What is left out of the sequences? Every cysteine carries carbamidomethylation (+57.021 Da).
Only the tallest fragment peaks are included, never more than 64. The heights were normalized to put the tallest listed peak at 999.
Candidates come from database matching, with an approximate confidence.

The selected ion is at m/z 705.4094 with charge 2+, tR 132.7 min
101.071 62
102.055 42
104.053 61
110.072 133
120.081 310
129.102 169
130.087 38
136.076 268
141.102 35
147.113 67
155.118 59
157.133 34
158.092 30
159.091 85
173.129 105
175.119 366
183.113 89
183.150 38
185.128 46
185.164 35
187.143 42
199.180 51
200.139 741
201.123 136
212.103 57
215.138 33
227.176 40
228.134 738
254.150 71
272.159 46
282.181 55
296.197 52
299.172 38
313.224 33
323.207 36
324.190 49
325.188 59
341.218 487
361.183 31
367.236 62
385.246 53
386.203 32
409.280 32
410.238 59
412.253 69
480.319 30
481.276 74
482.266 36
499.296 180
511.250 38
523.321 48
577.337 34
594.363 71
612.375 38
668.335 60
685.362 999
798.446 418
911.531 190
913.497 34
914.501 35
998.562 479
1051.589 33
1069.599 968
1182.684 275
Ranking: {"NLIASLIPNIADR": "99%"}
Modifications: none
Molecular formula: C62H108N18O19
Error: +0.3 ppm
Share of listed intensity explained: 77%
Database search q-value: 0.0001
Protein match: Neutral ceramidase (Asah2, Q9JHE3)
Residues: 612-624
Residues the ladder does not order: N1-L2, P8-I10, A11-D12
Peak annotations: 157.133 is int IA-CO, 158.092 is y1-NH3+, 173.129 is int SL-CO, 175.119 is y1+, 183.113 is int SL-H2O, 185.128 is int IA, 199.180 is int LI-CO, 200.139 is a2+, 201.123 is int SL, 212.103 is int PN, 227.176 is int LI, 228.134 is b2+, 254.150 is int IAS-H2O, 272.159 is int IAS, 299.172 is int NIA, 313.224 is a3+, 323.207 is b3-H2O+, 324.190 is b3-NH3+, 325.188 is int IPN, 341.218 is b3+, 361.183 is y3+, 385.246 is int LIAS, 412.253 is b4+, 481.276 is b5-H2O+, 482.266 is b5-NH3+, 511.250 is int PNIAD, 594.363 is b6-H2O+, 612.375 is b6+, 668.335 is y6-NH3+, 685.362 is y6+, 798.446 is y7+, 911.531 is y8+, 998.562 is y9+, 1051.589 is y10-H2O+, 1069.599 is y10+, 1182.684 is y11+

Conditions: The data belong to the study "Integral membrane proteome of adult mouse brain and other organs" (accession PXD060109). Sample from Mus musculus. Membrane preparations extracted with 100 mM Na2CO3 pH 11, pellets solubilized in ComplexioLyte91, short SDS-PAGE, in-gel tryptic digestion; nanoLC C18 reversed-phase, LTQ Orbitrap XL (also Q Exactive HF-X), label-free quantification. Experimental condition: genotype: wild type; material: intestine; extract: integral membrane fraction (carbonate-extracted); time: adult. Digestion of the proteins employed trypsin.